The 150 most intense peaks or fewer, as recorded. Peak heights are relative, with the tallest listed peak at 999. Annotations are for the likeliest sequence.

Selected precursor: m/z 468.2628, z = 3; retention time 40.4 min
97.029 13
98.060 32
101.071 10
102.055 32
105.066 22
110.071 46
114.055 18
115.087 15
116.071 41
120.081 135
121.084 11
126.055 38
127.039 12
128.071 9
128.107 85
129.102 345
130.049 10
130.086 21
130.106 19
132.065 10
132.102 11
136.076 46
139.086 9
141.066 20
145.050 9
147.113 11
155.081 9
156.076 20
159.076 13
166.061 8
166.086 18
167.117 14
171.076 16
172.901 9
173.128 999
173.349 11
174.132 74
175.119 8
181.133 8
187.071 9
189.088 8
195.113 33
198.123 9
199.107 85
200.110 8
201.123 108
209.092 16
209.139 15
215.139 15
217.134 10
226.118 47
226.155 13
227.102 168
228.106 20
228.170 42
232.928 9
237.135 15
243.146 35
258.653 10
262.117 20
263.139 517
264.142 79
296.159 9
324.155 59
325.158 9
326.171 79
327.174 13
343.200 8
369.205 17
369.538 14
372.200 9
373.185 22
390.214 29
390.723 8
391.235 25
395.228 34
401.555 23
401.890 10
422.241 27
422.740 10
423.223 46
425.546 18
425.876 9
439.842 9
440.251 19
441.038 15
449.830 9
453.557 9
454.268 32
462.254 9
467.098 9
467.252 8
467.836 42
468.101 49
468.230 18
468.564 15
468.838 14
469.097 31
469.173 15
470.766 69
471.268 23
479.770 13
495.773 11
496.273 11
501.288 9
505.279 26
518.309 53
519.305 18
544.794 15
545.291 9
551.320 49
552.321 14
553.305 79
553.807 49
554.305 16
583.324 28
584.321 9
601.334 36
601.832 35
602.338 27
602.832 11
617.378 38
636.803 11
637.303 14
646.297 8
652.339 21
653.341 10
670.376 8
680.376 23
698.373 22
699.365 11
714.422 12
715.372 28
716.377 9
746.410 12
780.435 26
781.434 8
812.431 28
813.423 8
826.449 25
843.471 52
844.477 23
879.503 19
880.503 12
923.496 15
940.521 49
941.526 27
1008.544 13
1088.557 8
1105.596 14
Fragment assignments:
166.086,y1
263.139,y2
391.235,y3
505.279,y4
652.339,y5
780.435,y6
390.723,y6 2+
879.503,y7
440.251,y7 2+
1008.544,y8
1105.596,y9
553.305,y9 2+
369.205,y9 3+
401.555,y10 3+
201.123,b2
395.228,b4
495.773,y8-H2O 2+
1088.557,y9-NH3
544.794,y9-NH3 2+
173.128,a2
462.254,precursor-H2O 3+
167.117,internal-PP-CO
195.113,internal-PP
199.107,internal-PE-CO
209.092,internal-PE-H2O
226.155,internal-KP
227.102,internal-PE
228.170,internal-VK
243.146,internal-NK
262.117,internal-FN
324.155,internal-PPE
326.171,internal-PEV
390.214,internal-KFN
423.223,internal-PPEV
518.309,internal-KFNK
551.320,internal-PPEVK
601.334,internal-PEVKF
715.372,internal-PEVKFN
102.055,imm E
120.081,imm F
121.084,imm F iso1
174.132,a2 iso1
200.110,internal-PE-CO iso1
228.106,internal-PE iso1
264.142,y2 iso1
325.158,internal-PPE iso1
327.174,internal-PEV iso1
369.538,y9 3+ iso1
401.890,y10 3+ iso1
496.273,y8-H2O 2+ iso1
545.291,y9-NH3 2+ iso1
552.321,internal-PPEVK iso1
553.807,y9 2+ iso1
554.305,y9 2+ iso2
602.338,internal-PEVKF iso1
653.341,y5 iso1
716.377,internal-PEVKFN iso1
781.434,y6 iso1
880.503,y7 iso1
Assignment: SIPPEVKFNKPF (confidence 0.99)
Monoisotopic mass: 1401.7656 Da; Matched intensity: 62%; Bond coverage: 10 of 11; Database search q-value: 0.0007

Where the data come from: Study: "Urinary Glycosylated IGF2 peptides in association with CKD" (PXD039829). Material from Homo sapiens was analysed. Experimental condition: material: urine; method: CE-MS/MS, Orbitrap Velos, positive mode, HCD. Digestion enzyme: none used.